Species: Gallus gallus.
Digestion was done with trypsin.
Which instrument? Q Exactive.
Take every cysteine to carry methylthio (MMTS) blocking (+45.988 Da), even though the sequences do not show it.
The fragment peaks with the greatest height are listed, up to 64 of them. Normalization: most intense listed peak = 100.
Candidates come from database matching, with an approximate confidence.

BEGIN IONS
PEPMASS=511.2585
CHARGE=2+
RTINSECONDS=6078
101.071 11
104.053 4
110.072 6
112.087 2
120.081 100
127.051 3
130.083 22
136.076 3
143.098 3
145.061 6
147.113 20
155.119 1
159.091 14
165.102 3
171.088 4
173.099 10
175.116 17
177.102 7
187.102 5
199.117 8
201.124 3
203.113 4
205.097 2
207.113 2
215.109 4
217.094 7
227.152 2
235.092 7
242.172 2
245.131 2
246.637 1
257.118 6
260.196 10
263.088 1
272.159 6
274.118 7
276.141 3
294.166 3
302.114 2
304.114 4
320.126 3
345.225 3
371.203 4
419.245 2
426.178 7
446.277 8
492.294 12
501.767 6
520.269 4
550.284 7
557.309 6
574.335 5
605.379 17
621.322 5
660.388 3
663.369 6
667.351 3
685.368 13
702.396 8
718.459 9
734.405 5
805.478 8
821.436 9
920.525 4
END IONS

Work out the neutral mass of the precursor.
By the relation M = (m/z − 1.00728) × 2, M is 1020.502 Da.

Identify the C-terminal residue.
K, that is, lysine.

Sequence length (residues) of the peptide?
The peptide is 8 residues long.

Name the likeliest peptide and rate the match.
#1 DGFQQWLK: 0.99

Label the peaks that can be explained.
101.07 is imm Q, 120.08 is imm F, 145.06 is a2+, 147.11 is y1+, 159.09 is imm W, 177.10 is int(GF-CO), 205.10 is int(GF), 260.20 is y2+, 302.11 is b3-H2O+, 320.13 is b3+, 446.28 is y3+, 557.31 is y4-NH3+, 574.34 is y4+, 685.37 is y5-NH3+, 702.40 is y5+

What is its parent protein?
Transgelin (TAGLN2, A0A8V1ALH2), residues 144 to 151.

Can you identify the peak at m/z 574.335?
It is y4+ at m/z 574.335: the last 4 residues (QWLK), charge 1+.

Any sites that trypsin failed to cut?
No missed sites.